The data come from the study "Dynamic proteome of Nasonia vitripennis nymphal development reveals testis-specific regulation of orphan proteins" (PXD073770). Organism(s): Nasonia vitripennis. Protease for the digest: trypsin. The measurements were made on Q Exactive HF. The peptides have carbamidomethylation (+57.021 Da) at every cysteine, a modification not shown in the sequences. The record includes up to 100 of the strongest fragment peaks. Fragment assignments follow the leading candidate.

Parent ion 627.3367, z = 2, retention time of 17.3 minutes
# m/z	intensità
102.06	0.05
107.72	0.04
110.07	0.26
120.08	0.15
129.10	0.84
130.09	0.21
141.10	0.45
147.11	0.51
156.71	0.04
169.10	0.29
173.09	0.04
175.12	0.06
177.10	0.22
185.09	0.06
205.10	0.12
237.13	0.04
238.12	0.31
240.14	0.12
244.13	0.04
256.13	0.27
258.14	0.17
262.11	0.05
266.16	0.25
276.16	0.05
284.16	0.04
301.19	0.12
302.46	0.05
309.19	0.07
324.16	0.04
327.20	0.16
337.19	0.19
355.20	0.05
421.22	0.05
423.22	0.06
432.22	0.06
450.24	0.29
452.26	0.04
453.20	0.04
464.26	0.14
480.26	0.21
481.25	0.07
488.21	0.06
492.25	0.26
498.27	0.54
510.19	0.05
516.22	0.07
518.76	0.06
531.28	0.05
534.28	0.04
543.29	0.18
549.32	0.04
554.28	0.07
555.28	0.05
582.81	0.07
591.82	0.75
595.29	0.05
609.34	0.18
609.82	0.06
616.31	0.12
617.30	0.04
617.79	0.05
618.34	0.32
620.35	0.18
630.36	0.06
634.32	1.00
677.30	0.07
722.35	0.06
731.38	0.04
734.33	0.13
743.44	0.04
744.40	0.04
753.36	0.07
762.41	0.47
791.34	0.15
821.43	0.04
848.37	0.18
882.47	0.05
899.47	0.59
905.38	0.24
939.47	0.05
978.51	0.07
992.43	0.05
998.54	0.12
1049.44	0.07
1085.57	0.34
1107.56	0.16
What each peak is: y1 +K 147.11, y2 +E 276.16, y5 +PNF 634.32, y6 +K 762.41, y7 +H 899.47, y7^2 450.24, y8 +V 998.54, y9 +S 1085.57, y9^2 543.29, y10^2 +P 591.82, b2 +AP 169.10, b3 +S 256.13, b4 +V 355.20, b5 +H 492.25, b6 +K 620.35, b9 +PNF 978.51, b10 +E 1107.56, b10^2 554.28, y1-H2O 129.10, y1-NH3 130.09, y2-H2O 258.14, y5-H2O 616.31, y6-H2O 744.40, y9-H2O^2 534.28, y10-H2O^2 582.81, b3-H2O 238.12, b4-H2O 337.19, b9-NH3^2 481.25, a2 141.10, a4 327.20, a5 464.26, internal-PS 185.09, internal-VH 237.13, internal-HK 266.16, internal-PSV 284.16, internal-PSVH 421.22, internal-SVHK 452.26, internal-PNFE 488.21, internal-PSVHK 549.32, immonium E 102.06, immonium H 110.07, immonium F 120.08
First choice: APSVHKPNFEK
Certainty: 99%
PTMs: none
Molecular formula: C57H88N16O16
Mass error: +1.9 ppm
Backbone bonds with an ion: 8 of 10
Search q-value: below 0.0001
Observed mass: 1252.659 Da
Stretches of unproven order: P7-F9
Another precursor seems to contribute: AEDGHLVVNGNK/2 at m/z 626.82, with y4 432.22, b5 510.19, y5 531.28, y6 630.36, b7 722.35, y7 743.44